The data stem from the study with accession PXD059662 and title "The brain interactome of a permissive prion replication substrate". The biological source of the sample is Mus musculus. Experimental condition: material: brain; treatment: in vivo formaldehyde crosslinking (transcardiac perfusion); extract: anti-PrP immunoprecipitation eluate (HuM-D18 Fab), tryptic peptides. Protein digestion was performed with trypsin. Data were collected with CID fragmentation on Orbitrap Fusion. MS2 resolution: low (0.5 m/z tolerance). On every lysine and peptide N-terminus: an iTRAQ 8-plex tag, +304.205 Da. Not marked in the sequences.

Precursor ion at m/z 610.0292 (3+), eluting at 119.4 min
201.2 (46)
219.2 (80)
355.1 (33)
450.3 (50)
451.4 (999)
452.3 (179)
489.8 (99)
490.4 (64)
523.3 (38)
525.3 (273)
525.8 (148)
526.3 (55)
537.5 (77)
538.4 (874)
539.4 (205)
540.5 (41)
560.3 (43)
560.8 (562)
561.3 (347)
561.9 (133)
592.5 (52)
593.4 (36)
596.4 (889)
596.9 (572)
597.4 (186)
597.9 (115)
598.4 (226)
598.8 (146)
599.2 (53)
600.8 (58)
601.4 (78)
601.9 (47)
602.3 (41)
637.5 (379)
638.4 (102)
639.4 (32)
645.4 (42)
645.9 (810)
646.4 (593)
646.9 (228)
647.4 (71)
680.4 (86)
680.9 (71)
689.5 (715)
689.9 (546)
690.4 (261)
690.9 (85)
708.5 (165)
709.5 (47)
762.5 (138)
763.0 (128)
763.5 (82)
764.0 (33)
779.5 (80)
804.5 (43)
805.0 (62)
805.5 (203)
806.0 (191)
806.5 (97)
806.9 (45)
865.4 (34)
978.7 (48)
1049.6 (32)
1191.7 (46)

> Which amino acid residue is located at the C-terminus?
K (lysine).

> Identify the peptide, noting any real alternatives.
DFLAGGIAAAVSK, very strong

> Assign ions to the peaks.
y4++ (355.1) | y1+ (451.4) | y1+ M+1 (452.3) | b7++ (489.8) | b8++ (525.3) | y2+ (538.4) | y2+ M+1 (539.4) | b9++ (560.8) | b10++ (596.4) | y3+ (637.5) | y3+ M+1 (638.4) | b11++ (645.9) | b3+ (680.4) | b12++ (689.5) | y4+ (708.5) | y4+ M+1 (709.5) | y5-NH3+ (762.5) | y5+ (779.5) | b6+ (865.4) | b7+ (978.7) | b8+ (1049.6) | b10+ (1191.7)

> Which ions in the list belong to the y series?
y1, y2, y3, y4 and y5.

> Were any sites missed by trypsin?
No missed sites.

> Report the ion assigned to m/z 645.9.
What appears at m/z 645.9 is b11++, namely the first 11 residues (DFLAGGIAAAV), charge 2+.

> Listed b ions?
b3, b6, b7, b8, b9, b10, b11 and b12.